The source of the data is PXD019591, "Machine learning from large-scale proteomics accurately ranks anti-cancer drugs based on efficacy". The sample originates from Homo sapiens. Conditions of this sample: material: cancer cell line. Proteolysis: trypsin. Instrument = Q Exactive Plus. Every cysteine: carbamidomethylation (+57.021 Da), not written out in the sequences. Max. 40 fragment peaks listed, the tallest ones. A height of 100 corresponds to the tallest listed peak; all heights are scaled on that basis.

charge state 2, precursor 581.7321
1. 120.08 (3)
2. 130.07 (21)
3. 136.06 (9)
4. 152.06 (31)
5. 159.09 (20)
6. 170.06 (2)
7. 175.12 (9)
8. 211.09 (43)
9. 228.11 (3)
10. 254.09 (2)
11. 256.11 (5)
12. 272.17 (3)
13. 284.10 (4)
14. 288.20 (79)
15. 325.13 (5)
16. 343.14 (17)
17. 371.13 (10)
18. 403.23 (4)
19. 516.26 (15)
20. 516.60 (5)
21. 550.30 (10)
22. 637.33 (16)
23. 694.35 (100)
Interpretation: DS[Phospho]WGSFDLR (0.99)
Modifications: phosphorylation on S2; Monoisotopic mass: 1161.4492 Da; Precursor mass error: +0.4 ppm; Explained intensity: 60%; Backbone bonds with an ion: 6 of 8; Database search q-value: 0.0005; Protein: FMR1-interacting protein NUFIP2 (NUFIP2, Q7Z417); Residues: 651-659; Protein's organism: Homo sapiens; Specificity: one end was not made by the enzyme
Identified fragments: 120.08 imm(F); 159.09 imm(W); 175.12 y1; 288.20 y2; 371.13 b3-H3PO4; 403.23 y3; 550.30 y4; 637.33 y5; 694.35 y6